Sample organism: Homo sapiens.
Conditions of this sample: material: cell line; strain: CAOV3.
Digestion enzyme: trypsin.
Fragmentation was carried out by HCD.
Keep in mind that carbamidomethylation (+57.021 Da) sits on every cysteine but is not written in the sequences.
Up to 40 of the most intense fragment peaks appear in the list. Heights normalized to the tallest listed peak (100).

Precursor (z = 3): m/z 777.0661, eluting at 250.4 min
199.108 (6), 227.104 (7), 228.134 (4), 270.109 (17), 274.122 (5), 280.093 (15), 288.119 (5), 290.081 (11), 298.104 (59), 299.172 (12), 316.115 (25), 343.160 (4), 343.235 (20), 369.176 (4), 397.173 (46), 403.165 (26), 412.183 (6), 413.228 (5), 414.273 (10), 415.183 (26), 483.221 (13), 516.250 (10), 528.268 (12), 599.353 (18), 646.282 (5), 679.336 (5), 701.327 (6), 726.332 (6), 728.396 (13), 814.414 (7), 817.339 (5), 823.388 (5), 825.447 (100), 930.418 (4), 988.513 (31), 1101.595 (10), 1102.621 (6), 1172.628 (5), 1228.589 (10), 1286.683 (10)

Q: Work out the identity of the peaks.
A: 343.235 is y3+ | 414.273 is y4+ | 599.353 is y6+ | 728.396 is y7+ | 825.447 is y8+ | 413.228 is y8++ | 988.513 is y9+ | 1101.595 is y10+ | 1172.628 is y11+ | 1286.683 is y12+ | 316.115 is b3+ | 415.183 is b4+ | 528.268 is b5+ | 817.339 is b7+ | 930.418 is b8+ | 1228.589 is b11+ | 298.104 is b3-H2O+ | 397.173 is b4-H2O+ | 288.119 is a3+ | 199.108 is int PE-CO | 227.104 is int PE | 228.134 is int IN | 274.122 is int LC | 290.081 is int CE | 299.172 is int INA | 403.165 is int LCE | 412.183 is int PEGQ | 483.221 is int PEGQA | 516.250 is int LCEL

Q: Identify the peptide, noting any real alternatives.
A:
  [+42.0106]-DGTVLCELINALYPEGQAPVK	99%

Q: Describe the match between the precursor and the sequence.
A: The mass error is +4.0 ppm, as the calculated m/z is 777.0630.

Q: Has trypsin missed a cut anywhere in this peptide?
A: No, none.